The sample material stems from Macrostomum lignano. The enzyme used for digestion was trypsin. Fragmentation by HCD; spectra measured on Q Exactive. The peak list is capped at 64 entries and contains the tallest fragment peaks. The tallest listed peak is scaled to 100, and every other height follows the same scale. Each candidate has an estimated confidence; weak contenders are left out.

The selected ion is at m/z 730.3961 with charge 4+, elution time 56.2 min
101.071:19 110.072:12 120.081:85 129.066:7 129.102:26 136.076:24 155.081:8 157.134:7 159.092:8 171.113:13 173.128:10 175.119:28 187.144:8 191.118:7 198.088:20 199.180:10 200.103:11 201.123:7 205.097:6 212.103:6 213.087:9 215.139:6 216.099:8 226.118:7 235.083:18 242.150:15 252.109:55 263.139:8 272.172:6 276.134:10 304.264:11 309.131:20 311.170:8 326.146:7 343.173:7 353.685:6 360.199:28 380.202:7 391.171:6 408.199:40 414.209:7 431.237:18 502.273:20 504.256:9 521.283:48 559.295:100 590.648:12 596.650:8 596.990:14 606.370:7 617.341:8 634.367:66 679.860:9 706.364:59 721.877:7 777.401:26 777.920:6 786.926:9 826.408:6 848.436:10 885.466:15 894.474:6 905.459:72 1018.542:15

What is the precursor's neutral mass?
First m/z − 1.00728, then × 4: 2917.555 Da.

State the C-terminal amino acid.
The residue is arginine (R).

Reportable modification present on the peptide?
None.

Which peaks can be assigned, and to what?
175.119 y1, 360.199 y3, 431.237 y4, 502.273 y5, 559.295 y6, 706.364 y7, 353.685 y7^2+, 777.401 y8, 848.436 y9, 905.459 y10, 1018.542 y11, 252.109 b2, 309.131 b3, 408.199 b4, 521.283 b5, 634.367 b6, 679.860 b13^2+, 786.926 b15^2+, 894.474 b17^2+, 596.650 b17^3+, 343.173 y3-17, 414.209 y4-17, 235.083 b2-17, 391.171 b4-17, 504.256 b5-17, 617.341 b6-17, 721.877 b14-17^2+, 777.920 b15-18^2+, 885.466 b17-18^2+, 380.202 a4, 606.370 a6, 129.066 GA internal, 171.113 IG internal, 173.128 SL-28 internal, 187.144 TI-28 internal, 198.088 QS-18 internal, 200.103 AQ internal, 201.123 SL internal, 205.097 FG internal, 213.087 PD internal, 215.139 TI internal, 216.099 QS internal, 242.150 IQ internal, 276.134 AFG internal, 101.071 imm Q, 110.072 imm H, 120.081 imm F, 596.990 b17^3+ M+1

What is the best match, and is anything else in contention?
NHGVILPDANKAQTIQSLIGAAFGAAGQR [99%]

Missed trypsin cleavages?
No cut occurred after K11, so the count is 1.

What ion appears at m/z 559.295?
The signal at m/z 559.295 is annotated y6: the last 6 residues (GAAGQR), charge 1+.

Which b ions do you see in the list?
b2, b3, b4, b5, b6, b13, b15 and b17.